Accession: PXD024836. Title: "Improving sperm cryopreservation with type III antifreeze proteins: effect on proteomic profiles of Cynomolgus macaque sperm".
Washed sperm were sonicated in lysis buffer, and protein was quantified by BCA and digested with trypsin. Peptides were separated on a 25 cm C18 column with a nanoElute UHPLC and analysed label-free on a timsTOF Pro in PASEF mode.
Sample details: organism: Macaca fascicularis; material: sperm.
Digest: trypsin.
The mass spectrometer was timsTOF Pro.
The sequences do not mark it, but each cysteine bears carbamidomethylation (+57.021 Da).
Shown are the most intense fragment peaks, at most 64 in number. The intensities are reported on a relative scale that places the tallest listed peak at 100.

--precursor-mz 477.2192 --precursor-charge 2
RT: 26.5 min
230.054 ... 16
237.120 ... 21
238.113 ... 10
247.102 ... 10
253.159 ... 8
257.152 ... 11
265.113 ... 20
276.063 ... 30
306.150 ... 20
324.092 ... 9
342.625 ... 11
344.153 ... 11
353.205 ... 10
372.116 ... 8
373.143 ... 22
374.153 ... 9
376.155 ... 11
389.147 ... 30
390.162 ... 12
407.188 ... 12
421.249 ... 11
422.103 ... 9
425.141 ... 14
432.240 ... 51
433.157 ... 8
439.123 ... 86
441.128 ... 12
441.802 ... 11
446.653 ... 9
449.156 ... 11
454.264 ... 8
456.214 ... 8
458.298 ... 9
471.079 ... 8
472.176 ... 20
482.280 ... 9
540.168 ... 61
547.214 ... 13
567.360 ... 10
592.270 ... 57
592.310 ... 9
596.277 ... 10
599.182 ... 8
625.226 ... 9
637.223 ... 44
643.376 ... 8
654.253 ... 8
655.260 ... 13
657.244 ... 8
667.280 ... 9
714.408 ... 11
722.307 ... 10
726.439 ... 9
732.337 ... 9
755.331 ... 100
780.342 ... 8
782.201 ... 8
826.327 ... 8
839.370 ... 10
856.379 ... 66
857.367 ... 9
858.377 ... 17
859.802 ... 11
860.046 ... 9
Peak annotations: {"432.240": "y4", "592.270": "y5", "755.331": "y6", "856.379": "y7", "637.223": "b5", "344.153": "b3-H2O", "389.147": "internal-CDL", "425.141": "internal-TYC", "439.123": "internal-YCD", "540.168": "internal-TYCD"}
Putative peptide: PTYCDLGK (prob. 0.99)
Calculated mass: 952.4324 Da
Precursor error: -9.0 ppm
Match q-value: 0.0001
Cleavage: one end was not made by the enzyme
Order taken from the database: L6-K8